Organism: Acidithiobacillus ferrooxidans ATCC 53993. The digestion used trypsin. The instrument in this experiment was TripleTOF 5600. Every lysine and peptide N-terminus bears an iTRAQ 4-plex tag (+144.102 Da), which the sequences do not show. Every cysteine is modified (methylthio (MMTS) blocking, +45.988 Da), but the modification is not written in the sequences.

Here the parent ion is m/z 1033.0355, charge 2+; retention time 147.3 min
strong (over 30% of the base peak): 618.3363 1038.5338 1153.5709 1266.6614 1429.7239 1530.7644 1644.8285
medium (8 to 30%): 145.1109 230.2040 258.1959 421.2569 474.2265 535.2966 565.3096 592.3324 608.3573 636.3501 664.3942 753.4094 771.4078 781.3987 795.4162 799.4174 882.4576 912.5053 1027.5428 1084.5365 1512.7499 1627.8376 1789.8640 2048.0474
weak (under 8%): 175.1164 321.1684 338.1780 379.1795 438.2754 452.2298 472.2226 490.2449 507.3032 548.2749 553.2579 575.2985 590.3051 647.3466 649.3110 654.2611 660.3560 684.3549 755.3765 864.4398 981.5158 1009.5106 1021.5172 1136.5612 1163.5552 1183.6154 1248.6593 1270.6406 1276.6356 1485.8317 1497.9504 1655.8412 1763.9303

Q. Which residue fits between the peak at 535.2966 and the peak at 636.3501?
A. The distance between the peaks is 101.0535, which fits the residue mass of threonine (T), 101.0477.

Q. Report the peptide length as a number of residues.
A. 16 residues long.

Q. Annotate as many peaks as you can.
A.
m/z 175.1164: y1 +R
m/z 338.1780: y2 +Y
m/z 452.2298: y3 +N
m/z 565.3096: y4 +L
m/z 795.4162: y6 +MV
m/z 882.4576: y7 +S
m/z 981.5158: y8 +V
m/z 1038.5338: y9 +G
m/z 1153.5709: y10 +D
m/z 1266.6614: y11 +I
m/z 1429.7239: y12 +Y
m/z 1530.7644: y13 +T
m/z 1644.8285: y14 +N
m/z 258.1959: b1 +I
m/z 421.2569: b2 +Y
m/z 535.2966: b3 +N
m/z 636.3501: b4 +T
m/z 799.4174: b5 +Y
m/z 912.5053: b6 +I
m/z 1084.5365: b8 +DG
m/z 1183.6154: b9 +V
m/z 1270.6406: b10 +S
m/z 548.2749: y4-NH3
m/z 647.3466: y5-NH3
m/z 864.4398: y7-H2O
m/z 1021.5172: y9-NH3
m/z 1136.5612: y10-NH3
m/z 1248.6593: y11-H2O
m/z 1512.7499: y13-H2O
m/z 1789.8640: y15-H2O
m/z 618.3363: b4-H2O
m/z 781.3987: b5-H2O
m/z 1009.5106: b7-H2O
m/z 507.3032: a3
m/z 608.3573: a4
m/z 145.1109: tag ion

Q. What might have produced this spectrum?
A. IYNTYIDGVSMVLNYR
Conf.: 99%
Next best: n/a

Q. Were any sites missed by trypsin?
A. There are none.

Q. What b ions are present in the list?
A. b1, b2, b3, b4, b5, b6, b8, b9 and b10.